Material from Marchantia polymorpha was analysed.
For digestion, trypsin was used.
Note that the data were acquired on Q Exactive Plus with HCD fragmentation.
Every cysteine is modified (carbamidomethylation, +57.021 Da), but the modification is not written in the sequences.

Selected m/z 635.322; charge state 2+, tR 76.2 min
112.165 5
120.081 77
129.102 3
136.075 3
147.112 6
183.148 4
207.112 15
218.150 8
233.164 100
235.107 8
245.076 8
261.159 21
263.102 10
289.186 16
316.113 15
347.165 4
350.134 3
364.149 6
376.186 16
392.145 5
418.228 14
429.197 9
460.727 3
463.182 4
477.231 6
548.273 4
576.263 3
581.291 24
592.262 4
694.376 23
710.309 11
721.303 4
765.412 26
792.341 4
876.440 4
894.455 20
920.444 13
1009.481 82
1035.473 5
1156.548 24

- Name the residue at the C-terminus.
  K, lysine.

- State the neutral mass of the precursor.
  1268.629 Da, found by subtracting 1.00728 from the m/z and multiplying the difference by 2.

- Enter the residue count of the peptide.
  Residues: 11.

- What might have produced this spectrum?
  1. LFDEALYEAAK [99%]

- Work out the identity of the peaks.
  imm. F 120.08, y1-H2O 129.10, imm. Y 136.08, y1 147.11, y2 218.15, a2 233.16, internal-DE 245.08, b2 261.16, internal-FD 263.10, y3 289.19, internal-DEA 316.11, internal-YEA 364.15, b3 376.19, internal-FDE 392.15, y4 418.23, internal-DEAL 429.20, internal-FDEA 463.18, internal-EALY 477.23, a5 548.27, b5 576.26, y5 581.29, y6 694.38, y7 765.41, y8-H2O 876.44, y8 894.46, y9 1009.48, y10 1156.55
Apparently also in the isolation window: SFDPITFDGDR, 2+, precursor 635.29. Ions: b2 235.11, y3 347.17, b3 350.13, y6 710.31, y8 920.44, y9 1035.47